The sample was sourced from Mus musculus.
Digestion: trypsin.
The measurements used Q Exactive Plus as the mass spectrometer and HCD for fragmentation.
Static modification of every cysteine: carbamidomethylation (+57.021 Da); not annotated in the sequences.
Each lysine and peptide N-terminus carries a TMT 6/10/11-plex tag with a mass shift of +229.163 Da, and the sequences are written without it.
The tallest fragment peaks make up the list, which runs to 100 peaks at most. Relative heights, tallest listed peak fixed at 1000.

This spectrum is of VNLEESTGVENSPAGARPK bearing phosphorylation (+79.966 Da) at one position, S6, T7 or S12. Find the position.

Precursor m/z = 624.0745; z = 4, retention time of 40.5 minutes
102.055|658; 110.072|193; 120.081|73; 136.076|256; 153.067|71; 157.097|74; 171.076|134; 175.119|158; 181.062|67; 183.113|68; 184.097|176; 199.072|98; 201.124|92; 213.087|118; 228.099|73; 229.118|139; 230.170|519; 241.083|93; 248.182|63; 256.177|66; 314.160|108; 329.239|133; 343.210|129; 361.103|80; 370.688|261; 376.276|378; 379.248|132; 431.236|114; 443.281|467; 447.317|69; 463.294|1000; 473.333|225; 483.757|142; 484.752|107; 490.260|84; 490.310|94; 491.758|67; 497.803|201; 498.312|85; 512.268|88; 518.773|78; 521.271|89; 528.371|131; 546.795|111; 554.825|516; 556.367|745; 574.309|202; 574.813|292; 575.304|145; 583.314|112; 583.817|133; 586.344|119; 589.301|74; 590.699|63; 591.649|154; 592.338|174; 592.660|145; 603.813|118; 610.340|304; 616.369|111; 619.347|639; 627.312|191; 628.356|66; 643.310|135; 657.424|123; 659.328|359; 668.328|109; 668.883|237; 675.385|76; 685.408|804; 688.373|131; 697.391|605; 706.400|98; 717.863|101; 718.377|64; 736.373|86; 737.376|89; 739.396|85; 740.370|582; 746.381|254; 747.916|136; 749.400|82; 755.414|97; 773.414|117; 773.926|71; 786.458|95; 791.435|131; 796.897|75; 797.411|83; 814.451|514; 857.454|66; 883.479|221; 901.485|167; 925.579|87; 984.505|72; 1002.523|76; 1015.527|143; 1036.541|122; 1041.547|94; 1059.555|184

The peptide is VNLEESTGVENS[+79.9663]PAGARPK; the site is S12. y9++ at 603.813, y12++ at 746.381 and b8+ at 1059.555 can be matched with the modification on S12, but not with it on T7. y12++ at 746.381, b6+ at 901.485 and b8+ at 1059.555 can be matched with the modification on S12, but not with it on S6.

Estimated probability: 0.99
Peak assignments: {"376.28": "y1+", "473.33": "y2+", "379.25": "y5++", "925.58": "y7+", "463.29": "y7++", "546.80": "y8++", "603.81": "y9++", "668.33": "y10++", "717.86": "y11++", "746.38": "y12++", "796.90": "y13++", "329.24": "b1+", "443.28": "b2+", "556.37": "b3+", "685.41": "b4+", "814.45": "b5+", "901.49": "b6+", "1002.52": "b7+", "1059.56": "b8+", "497.80": "y8-H3PO4++", "554.83": "y9-H3PO4++", "619.35": "y10-H3PO4++", "659.33": "y10-H2O++", "668.88": "y11-H3PO4++", "697.39": "y12-H3PO4++", "737.38": "y12-H2O++", "747.92": "y13-H3PO4++", "791.44": "y14-H3PO4++", "883.48": "b6-H2O+", "1041.55": "b8-H2O+", "528.37": "a3+", "786.46": "a5+", "157.10": "int(GV)", "201.12": "int(VE-CO)", "229.12": "int(VE)", "102.06": "E immonium", "230.17": "whole tag"}